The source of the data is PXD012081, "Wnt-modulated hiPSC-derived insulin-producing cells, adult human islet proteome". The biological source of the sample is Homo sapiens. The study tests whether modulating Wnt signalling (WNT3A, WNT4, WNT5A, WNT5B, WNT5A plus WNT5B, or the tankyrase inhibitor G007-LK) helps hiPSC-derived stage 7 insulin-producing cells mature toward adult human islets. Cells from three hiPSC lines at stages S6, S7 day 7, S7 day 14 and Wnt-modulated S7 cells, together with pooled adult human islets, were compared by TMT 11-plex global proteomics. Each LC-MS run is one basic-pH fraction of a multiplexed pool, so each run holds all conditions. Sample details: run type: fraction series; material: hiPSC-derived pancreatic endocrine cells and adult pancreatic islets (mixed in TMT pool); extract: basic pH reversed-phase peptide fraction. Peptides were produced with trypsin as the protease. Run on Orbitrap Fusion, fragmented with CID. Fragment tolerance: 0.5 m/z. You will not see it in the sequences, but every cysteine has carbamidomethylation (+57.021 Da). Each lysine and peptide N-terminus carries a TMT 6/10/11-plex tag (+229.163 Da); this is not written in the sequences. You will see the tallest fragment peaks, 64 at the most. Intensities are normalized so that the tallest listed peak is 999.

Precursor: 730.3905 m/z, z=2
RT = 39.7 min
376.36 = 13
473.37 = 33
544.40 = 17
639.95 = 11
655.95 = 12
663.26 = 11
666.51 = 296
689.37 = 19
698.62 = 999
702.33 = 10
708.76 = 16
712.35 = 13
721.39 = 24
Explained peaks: 721.39 is precursor-H2O^2
Sequences that fit:
- M(ox)CSLM(ox)LSK (confidence 0.60)
- none of these (confidence 0.40)